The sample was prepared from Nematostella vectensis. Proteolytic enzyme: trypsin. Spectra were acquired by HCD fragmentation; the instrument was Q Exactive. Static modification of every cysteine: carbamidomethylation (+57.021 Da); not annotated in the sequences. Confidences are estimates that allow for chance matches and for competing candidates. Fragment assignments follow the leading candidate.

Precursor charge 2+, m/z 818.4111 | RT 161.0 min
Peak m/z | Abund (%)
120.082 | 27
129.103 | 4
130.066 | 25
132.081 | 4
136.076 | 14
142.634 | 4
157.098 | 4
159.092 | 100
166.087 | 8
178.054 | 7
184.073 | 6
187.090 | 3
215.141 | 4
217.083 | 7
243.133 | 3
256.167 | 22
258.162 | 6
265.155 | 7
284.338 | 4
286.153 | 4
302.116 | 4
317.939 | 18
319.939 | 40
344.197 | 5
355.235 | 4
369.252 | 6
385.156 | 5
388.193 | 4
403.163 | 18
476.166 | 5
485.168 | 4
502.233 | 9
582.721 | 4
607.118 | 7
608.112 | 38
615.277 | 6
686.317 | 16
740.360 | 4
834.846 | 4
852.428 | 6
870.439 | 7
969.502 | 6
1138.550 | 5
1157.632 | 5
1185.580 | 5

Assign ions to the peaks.
166.087  y1
265.155  y2
615.277  b6
686.317  b7
870.439  b9
969.502  b10
1185.580  b12
485.168  b5-NH3
852.428  b9-H2O
256.167  internal ALA
355.235  internal ALAV
369.252  internal LALA
385.156  internal TDW-H2O
403.163  internal TDW
502.233  internal VTDW
120.082  imm F
159.092  imm W

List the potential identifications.
SGNQDLALAVTDWVF - 0.99

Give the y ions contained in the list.
y1 and y2.

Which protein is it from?
Dolichyl-diphosphooligosaccharide--protein glycosyltransferase 48 kDa subunit (NEMVEDRAFT_v1g186036, A7S5W3), residues 269 to 283.